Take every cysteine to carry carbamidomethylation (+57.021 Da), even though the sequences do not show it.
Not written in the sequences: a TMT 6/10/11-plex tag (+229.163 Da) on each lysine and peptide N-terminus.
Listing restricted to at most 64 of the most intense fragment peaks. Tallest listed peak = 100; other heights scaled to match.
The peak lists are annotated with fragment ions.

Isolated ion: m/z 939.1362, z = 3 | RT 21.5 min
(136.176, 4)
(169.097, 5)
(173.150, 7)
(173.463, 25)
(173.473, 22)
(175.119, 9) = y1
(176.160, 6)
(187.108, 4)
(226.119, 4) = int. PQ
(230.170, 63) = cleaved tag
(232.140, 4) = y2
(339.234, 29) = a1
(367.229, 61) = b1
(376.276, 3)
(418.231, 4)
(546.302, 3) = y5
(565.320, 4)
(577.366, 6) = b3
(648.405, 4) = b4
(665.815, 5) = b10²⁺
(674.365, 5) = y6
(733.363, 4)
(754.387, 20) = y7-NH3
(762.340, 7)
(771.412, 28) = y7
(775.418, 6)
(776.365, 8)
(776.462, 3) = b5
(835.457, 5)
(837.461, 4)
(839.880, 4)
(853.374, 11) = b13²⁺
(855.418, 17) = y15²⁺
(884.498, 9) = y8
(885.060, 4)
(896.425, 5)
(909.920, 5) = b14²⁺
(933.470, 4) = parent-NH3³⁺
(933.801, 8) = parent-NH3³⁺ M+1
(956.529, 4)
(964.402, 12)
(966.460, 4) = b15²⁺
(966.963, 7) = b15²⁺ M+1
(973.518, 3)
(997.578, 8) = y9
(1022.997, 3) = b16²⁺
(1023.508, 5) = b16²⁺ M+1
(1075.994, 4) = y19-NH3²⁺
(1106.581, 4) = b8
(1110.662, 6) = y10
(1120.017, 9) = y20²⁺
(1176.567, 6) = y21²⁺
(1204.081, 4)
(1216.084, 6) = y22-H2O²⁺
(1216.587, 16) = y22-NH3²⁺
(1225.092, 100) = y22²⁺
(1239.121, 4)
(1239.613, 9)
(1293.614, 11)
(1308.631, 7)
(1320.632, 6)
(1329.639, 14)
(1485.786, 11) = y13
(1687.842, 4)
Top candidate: HPIAQTNDSDSCQIIIPQSQVGR + a sodium ion in place of a proton (+21.982 Da) (site open) [90%]
Neutral mass: 2814.387 Da

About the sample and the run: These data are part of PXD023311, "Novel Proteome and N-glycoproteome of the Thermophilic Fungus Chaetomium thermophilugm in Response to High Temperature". The sample is from Thermochaetoides thermophila. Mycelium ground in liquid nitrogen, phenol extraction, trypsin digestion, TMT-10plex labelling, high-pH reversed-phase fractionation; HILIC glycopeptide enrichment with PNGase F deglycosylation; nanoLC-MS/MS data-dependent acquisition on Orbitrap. Recorded for this sample: strain: CGMCC 3.17990; material: mycelium; medium: CCM medium; time: 3 days growth; temperature: 30, 50 and 55 °C mixed in one TMT set; fraction: 2. Digestion: trypsin. Acquired on Q Exactive Plus with HCD.